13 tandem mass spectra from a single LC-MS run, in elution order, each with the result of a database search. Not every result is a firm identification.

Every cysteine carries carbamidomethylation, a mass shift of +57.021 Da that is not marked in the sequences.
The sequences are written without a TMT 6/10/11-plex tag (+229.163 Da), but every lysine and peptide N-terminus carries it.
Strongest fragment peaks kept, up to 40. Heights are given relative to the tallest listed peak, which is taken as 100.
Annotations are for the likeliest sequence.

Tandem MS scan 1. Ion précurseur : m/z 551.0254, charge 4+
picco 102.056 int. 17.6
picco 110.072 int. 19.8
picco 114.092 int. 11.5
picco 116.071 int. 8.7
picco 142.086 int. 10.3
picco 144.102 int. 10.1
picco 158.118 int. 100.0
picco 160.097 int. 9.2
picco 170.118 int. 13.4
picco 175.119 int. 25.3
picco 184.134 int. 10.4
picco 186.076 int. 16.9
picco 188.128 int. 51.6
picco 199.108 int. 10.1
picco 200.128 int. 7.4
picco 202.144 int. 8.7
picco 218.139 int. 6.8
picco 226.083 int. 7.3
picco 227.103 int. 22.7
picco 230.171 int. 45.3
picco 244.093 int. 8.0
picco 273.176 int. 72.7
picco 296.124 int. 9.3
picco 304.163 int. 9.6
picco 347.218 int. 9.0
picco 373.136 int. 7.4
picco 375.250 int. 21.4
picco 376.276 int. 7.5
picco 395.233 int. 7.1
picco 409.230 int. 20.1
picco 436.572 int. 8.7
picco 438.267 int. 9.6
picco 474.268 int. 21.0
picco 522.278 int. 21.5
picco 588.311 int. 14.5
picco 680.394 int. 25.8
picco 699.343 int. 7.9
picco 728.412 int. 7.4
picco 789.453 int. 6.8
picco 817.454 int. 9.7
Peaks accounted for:
102.056 Imm-E
110.072 Imm-H
175.119 y1
230.171 whole tag
304.163 y2
409.230 b5^2+
438.267 b2
474.268 y4
522.278 b7^2+
588.311 y5
680.394 b4
699.343 y6-NH3
817.454 b5
Peptide: HALEHPEPESEQNGLER [very high, 99%]
Molecular formula: C90[13C]4H146N27[15N]O33
Theoretical neutral mass: 2200.0712 Da
Precursor mass error: +0.6 ppm
Explained intensity: 34%
Protein: Ankyrin repeat domain-containing protein 2 (Ankrd2, Q9WV06)
Protein positions: 298-314
Measured neutral mass: 2200.072 Da

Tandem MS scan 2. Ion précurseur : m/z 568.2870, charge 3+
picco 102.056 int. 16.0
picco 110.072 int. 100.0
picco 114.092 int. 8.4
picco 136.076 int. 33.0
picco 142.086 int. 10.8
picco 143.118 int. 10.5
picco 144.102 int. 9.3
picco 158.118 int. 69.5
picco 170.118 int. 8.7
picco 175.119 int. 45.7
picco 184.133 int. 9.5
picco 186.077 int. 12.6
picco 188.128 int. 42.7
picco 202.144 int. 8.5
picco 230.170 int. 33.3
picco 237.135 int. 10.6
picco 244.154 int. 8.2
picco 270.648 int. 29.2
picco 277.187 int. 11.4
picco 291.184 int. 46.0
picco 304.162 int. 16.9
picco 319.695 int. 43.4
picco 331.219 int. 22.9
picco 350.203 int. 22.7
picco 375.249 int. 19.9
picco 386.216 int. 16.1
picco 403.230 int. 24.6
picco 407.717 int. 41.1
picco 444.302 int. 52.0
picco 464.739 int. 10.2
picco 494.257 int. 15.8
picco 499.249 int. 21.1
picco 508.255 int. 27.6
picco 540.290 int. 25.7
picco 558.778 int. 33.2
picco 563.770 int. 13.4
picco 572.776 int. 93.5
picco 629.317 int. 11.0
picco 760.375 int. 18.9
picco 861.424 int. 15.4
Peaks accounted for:
102.056 Imm-E
110.072 Imm-H
175.119 y1
230.170 whole tag
291.184 b3^2+
319.695 b4^2+
331.219 b1
386.216 y3-CH4SO
444.302 b2
Peptide: TLHGLEQEDM(ox)QR at M+1 [very low, 35%]; alternatively none of these [moderate, 65%]
Measured neutral mass: 1701.839 Da (M+1 peak)

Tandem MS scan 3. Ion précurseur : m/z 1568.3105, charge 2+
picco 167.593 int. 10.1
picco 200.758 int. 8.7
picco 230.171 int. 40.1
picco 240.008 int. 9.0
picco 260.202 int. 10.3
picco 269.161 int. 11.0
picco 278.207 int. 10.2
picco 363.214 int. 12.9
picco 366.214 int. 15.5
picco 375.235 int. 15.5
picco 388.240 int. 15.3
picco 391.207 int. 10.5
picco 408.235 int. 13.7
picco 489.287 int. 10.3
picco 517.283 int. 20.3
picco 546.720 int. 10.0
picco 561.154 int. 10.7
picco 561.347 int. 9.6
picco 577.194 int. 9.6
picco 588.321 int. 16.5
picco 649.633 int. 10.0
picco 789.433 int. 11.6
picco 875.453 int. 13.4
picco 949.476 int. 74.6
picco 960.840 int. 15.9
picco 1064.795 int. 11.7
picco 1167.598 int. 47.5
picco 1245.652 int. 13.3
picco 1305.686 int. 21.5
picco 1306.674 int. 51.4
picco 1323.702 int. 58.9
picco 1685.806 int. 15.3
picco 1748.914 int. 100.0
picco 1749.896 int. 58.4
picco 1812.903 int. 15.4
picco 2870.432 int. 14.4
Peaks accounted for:
230.171 whole tag
375.235 y3
388.240 b2
408.235 internal PPGR
489.287 a3
517.283 b3
588.321 b4
1305.686 y12-H2O
1306.674 y12-NH3
1323.702 y12
1748.914 b15-CH4SO
1812.903 b15
Peptide: ASEASRPIM(ox)AQNPVDPPGRPEVTDVTR [low, 50%]; alternatively ASEASRP(ox)IMAQNPVDPPGRPEVTDVTR [very low, 5%]; alternatively none of these [low, 45%]
Measured neutral mass: 3134.606 Da

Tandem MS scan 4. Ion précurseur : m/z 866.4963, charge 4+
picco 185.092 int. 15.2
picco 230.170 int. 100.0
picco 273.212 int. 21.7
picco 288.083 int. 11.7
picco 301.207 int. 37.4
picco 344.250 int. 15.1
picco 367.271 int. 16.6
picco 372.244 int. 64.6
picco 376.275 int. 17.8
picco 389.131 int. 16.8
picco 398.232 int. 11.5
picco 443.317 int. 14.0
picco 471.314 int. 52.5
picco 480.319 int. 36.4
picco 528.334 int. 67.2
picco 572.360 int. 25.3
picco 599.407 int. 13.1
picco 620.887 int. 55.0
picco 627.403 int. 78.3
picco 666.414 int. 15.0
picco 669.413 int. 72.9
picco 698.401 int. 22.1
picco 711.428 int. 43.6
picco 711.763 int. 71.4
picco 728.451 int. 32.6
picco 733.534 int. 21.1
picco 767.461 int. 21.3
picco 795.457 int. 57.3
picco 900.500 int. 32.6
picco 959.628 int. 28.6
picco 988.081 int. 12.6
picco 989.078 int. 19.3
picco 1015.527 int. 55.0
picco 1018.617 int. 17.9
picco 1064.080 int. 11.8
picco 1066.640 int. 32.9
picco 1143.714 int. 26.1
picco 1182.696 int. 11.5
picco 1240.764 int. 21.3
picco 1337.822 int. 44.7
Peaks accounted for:
185.092 internal PS
230.170 whole tag
273.212 a1
288.083 internal GN(deam)D
301.207 b1
344.250 a2
367.271 y2^2+
372.244 b2
376.275 y1
389.131 internal TGN(deam)D
443.317 a3
471.314 b3
480.319 y4^2+
528.334 b4
572.360 y6^2+
599.407 a5
620.887 y7^2+
627.403 b5
666.414 internal PPNK
669.413 y8^2+
698.401 internal PNKE
711.428 y13^3+
711.763 y13^3+ iso1
728.451 b6
733.534 y2
767.461 b7-H2O
795.457 internal PPNKE
900.500 b8
959.628 y4
1015.527 b9
1066.640 y13^2+
1143.714 y6
1240.764 y7
1337.822 y8
Peptide: AAVGVTGN(deam)DITTPPNKEPPPSPEKK at M+1 [high, 90%]
Molecular formula: C143[13C]16H261N33[15N]4O47
Theoretical neutral mass: 3460.9589 Da
Explained intensity: 94%
Protein: Microtubule-associated protein 4 (Map4, P27546)
Protein positions: 647-671
Measured neutral mass: 3461.956 Da (M+1 peak)

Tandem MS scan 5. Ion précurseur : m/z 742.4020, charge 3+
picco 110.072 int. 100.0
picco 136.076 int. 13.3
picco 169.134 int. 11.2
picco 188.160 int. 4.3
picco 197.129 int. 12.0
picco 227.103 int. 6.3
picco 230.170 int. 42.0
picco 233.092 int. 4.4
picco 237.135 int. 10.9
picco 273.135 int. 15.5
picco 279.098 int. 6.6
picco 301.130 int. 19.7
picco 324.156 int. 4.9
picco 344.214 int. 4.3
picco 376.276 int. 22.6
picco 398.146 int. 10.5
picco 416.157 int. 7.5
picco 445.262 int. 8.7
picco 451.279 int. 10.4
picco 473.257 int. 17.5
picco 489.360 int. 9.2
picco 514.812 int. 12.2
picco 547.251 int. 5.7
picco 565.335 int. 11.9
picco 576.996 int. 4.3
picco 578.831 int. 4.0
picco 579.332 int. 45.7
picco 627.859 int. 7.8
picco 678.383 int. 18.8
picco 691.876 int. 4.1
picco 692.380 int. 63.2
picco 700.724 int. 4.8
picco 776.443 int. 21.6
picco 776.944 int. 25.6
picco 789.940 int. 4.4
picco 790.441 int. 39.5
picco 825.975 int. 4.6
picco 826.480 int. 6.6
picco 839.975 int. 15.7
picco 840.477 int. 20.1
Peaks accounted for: no ion series assigned
Peptide: none found
Measured neutral mass: 2224.184 Da

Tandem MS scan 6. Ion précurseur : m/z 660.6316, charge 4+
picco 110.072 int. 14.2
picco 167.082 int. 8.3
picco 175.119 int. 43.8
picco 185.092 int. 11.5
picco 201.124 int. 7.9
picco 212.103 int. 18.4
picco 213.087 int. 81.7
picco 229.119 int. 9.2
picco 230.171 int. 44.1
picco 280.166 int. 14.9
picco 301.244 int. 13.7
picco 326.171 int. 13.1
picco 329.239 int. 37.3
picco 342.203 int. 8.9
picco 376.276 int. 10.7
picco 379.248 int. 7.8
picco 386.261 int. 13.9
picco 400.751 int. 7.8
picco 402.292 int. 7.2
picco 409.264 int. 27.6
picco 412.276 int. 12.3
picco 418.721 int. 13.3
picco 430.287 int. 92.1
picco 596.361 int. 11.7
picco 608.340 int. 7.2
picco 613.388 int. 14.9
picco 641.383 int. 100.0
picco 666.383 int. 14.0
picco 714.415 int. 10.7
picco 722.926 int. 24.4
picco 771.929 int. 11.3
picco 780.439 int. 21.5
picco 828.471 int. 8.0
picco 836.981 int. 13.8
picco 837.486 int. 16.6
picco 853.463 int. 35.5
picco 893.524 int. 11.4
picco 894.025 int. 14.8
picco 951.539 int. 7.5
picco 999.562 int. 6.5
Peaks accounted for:
175.119 y1
185.092 internal PD-CO
201.124 internal DL-CO
212.103 internal PN
213.087 internal PD
229.119 internal DL
230.171 whole tag
301.244 a1
326.171 internal PDL
329.239 b1
342.203 internal DLL
400.751 y4-NH3^2+
402.292 a2
409.264 y4^2+
412.276 b2-H2O
430.287 b2
608.340 y8-NH3^2+
613.388 a4
641.383 b4
666.383 y9^2+
714.415 y10-NH3^2+
722.926 y10^2+
771.929 y11-NH3^2+
780.439 y11^2+
828.471 y12-NH3^2+
836.981 y12^2+
837.486 y12^2+ iso1
853.463 b6
893.524 y13^2+
894.025 y13^2+ iso1
999.562 y15^2+
Peptide: VTPNPDLLDLVQTADEKRR at M+1 [very high, 99%]
Molecular formula: C109[13C]8H198N30[15N]2O36
Theoretical neutral mass: 2637.4856 Da
Explained intensity: 88%
Protein: Synaptopodin (Synpo, Q8CC35)
Protein positions: 620-638
Measured neutral mass: 2638.497 Da (M+1 peak)

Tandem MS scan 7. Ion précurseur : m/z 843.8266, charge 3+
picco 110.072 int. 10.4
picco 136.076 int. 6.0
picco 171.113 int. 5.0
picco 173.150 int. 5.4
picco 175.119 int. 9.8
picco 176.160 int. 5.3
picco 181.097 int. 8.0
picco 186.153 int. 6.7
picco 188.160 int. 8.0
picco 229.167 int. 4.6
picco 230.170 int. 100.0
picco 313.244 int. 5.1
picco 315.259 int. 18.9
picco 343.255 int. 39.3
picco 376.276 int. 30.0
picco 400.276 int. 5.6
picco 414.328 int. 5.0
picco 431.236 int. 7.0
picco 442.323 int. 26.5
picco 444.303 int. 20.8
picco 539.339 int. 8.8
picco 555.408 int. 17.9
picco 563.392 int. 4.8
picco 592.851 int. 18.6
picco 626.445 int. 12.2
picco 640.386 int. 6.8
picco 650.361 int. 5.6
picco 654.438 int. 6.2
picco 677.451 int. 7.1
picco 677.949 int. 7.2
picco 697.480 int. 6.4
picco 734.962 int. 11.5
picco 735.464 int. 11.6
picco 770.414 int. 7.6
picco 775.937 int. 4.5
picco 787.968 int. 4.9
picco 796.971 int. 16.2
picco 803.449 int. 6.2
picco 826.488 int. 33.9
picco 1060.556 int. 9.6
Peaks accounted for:
136.076 Imm-Y
230.170 whole tag
315.259 a1
343.255 b1
376.276 y1
414.328 a2
442.323 b2
539.339 y2
555.408 b3
563.392 b7^2+
626.445 b4
640.386 y3
677.451 b9^2+
677.949 b9^2+ iso1
697.480 b5
734.962 b10^2+
735.464 b10^2+ iso1
803.449 y4
1060.556 y7
Peptide: LVIAAAKLDDAGEYTYK at M+1 [very high, 99%]
Molecular formula: C108[13C]12H193N22[15N]3O33
Theoretical neutral mass: 2527.4506 Da
Explained intensity: 63%
Protein: Titin (Ttn, A2ASS6)
Protein positions: 2682-2698
Measured neutral mass: 2528.458 Da (M+1 peak)

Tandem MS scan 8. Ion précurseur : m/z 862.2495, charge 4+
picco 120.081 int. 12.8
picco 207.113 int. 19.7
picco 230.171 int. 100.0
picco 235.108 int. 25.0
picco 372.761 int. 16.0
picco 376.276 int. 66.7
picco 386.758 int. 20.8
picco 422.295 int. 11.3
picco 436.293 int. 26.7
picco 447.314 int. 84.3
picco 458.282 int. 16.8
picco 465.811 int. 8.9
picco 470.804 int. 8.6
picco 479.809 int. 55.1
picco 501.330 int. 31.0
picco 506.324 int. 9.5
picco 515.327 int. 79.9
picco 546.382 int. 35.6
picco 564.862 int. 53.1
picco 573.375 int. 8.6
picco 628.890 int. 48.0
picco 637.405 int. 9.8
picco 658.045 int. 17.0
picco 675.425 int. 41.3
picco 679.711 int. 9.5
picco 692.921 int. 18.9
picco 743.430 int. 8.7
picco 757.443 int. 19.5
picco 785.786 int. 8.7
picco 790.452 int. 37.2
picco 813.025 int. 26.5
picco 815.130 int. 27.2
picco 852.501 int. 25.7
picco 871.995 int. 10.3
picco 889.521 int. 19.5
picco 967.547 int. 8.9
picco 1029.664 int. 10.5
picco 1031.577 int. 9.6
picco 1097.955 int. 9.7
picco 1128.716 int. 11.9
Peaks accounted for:
230.171 whole tag
376.276 y1
386.758 b4^2+
436.293 b5^2+
447.314 y2
470.804 b6-H2O^2+
479.809 b6^2+
506.324 b7-H2O^2+
515.327 b7^2+
546.382 y3
564.862 b8^2+
628.890 b9^2+
675.425 y4
692.921 b10^2+
743.430 b15^3+
757.443 b11^2+
790.452 y5
815.130 b18^3+
852.501 y12^2+
889.521 y6
1128.716 b8
Peptide: GKGAVSAVQQELDKESGALVDEVAK at M+1 [very high, 99%]
Molecular formula: C139[13C]16H262N34[15N]4O48
Theoretical neutral mass: 3443.9647 Da
Explained intensity: 75%
Protein: Methionine aminopeptidase 2 (Metap2, O08663)
Protein positions: 45-69
Measured neutral mass: 3444.969 Da (M+1 peak)

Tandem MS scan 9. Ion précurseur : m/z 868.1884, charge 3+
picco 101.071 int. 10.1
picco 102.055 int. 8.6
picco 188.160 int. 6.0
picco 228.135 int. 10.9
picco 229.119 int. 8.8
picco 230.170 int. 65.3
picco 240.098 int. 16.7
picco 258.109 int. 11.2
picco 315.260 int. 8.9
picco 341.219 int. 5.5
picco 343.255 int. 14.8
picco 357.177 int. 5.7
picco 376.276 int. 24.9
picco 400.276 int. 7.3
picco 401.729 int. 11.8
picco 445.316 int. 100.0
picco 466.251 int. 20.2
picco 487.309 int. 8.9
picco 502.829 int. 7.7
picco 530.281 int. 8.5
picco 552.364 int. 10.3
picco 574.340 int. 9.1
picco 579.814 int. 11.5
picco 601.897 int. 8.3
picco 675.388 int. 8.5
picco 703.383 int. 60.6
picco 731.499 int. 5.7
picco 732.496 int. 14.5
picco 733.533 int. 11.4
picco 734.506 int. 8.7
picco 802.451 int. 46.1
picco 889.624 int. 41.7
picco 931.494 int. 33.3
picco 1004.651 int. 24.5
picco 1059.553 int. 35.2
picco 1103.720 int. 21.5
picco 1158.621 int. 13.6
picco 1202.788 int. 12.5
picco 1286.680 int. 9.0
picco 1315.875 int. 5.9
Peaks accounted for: no ion series assigned
Peptide: no reliable match
Measured neutral mass: 2601.543 Da

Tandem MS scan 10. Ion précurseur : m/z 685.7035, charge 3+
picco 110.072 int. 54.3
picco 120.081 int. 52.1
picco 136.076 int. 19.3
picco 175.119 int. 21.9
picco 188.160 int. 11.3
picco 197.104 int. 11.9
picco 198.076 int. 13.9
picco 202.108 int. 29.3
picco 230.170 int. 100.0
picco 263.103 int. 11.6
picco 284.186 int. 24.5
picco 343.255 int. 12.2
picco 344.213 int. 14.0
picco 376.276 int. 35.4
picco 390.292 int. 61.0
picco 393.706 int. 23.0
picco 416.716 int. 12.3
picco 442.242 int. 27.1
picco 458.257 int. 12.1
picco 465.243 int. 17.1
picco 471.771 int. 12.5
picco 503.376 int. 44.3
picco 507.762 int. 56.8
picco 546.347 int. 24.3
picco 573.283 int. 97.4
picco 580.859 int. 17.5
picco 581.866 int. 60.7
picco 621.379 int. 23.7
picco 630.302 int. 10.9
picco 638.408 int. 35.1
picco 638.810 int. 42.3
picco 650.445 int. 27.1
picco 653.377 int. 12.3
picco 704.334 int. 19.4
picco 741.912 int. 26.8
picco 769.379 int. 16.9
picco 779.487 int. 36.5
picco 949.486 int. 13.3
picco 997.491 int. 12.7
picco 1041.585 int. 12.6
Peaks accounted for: no ion series assigned
Peptide: none found
Measured neutral mass: 2054.089 Da

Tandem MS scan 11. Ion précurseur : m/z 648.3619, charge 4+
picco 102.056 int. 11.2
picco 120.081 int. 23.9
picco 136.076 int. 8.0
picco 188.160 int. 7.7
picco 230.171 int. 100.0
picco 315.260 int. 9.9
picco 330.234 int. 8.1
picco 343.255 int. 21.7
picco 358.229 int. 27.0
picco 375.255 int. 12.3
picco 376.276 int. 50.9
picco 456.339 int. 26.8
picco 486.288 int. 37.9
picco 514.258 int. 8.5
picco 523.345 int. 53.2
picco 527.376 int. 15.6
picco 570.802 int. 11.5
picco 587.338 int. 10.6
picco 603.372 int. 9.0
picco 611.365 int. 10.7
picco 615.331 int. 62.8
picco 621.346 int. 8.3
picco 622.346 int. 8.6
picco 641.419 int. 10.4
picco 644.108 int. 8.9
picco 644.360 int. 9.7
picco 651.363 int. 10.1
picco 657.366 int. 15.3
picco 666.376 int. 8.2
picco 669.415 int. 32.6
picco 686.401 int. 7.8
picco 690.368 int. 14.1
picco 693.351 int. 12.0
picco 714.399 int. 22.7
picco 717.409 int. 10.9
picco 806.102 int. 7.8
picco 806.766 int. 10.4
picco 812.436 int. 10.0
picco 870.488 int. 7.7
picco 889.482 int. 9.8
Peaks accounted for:
102.056 Imm-E
120.081 Imm-F
230.171 whole tag
330.234 a1
358.229 b1
376.276 y1
486.288 b2
523.345 y2
587.338 a3
603.372 y6-NH3^2+
615.331 b3
621.346 y3-NH3
644.108 precursor-NH3^4+
644.360 precursor-NH3^4+ iso1
686.401 a4
714.399 b4
870.488 b6
889.482 y11^2+
Peptide: QQEVVGFLEANKIDFK and a potassium ion in place of a proton (+37.956 Da), position not fixed by the fragments [high, 90%]
Protein: SH3 domain-binding glutamic acid-rich protein (Sh3bgr, Q9WUZ7)
Protein positions: 20-35
Measured neutral mass: 2589.418 Da

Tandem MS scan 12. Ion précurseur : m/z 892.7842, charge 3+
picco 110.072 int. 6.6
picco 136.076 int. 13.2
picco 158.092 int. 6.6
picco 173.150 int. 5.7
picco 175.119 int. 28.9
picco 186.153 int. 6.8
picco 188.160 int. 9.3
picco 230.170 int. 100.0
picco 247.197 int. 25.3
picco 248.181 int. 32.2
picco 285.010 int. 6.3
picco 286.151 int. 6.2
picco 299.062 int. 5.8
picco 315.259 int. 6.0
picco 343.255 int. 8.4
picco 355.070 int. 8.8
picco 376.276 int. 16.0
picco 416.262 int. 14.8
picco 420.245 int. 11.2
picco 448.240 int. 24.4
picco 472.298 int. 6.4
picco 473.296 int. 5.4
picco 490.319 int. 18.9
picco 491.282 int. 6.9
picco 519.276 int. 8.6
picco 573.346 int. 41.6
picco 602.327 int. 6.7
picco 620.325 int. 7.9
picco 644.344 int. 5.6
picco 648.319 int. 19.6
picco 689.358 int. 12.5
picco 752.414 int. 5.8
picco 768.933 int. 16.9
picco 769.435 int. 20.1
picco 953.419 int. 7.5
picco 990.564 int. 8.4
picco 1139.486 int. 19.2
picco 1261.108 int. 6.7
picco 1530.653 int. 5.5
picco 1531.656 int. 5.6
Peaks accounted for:
110.072 Imm-H
136.076 Imm-Y
158.092 y1-NH3
175.119 y1
230.170 whole tag
286.151 y2-NH3
416.262 y3
573.346 y8^2+
602.327 y5
689.358 y6
768.933 y11^2+
769.435 y11^2+ iso1
1531.656 b10
Peptide: WAEYHADIYDKVSGELQR plus a potassium ion in place of a proton (+37.956 Da), site not determined [low, 40%]; alternatively none of these [low, 60%]
Measured neutral mass: 2675.331 Da

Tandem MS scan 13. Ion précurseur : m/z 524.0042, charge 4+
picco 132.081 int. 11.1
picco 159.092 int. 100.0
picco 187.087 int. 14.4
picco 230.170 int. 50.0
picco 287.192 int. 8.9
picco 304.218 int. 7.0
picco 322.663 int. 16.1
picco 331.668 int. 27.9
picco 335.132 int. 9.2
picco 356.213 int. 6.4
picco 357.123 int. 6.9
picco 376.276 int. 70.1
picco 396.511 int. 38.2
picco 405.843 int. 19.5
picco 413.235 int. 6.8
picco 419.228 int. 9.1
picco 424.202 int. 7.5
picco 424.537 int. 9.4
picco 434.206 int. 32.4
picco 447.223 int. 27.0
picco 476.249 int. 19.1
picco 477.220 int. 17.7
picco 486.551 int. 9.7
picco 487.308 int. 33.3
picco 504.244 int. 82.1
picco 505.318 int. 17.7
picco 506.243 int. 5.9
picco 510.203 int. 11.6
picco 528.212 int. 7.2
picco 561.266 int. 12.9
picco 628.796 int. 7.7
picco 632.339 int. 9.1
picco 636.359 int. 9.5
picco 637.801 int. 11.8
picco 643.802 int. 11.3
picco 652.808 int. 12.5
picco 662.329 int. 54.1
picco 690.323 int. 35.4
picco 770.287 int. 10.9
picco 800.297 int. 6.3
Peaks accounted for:
159.092 Imm-W
230.170 whole tag
287.192 b1
376.276 y1
419.228 a2
447.223 b2
476.249 a3
487.308 y2-H2O
504.244 b3
505.318 y2
636.359 y3
643.802 y9-H2O^2+
652.808 y9^2+
662.329 a4
690.323 b4
Peptide: GCGWVPFGSLEMEK and a calcium ion in place of two protons (+37.947 Da), position not fixed by the fragments [high, 90%]
Protein: Nebulin (Neb, A0A571BF58)
Protein positions: 953-966
Measured neutral mass: 2091.988 Da

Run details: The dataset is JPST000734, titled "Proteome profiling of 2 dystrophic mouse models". Organism(s): Mus musculus. The sample: strain: C57BL/6 background; material: tibialis anterior muscle; health: mixed: healthy and Duchenne muscular dystrophy models; time: 16 weeks of age; multiplexed genotypes: wild type, mdx, mdx52 (3 mice each); fraction: IEF fraction 61. enzyme=trypsin. Instrument: Q Exactive (fragmentation by HCD).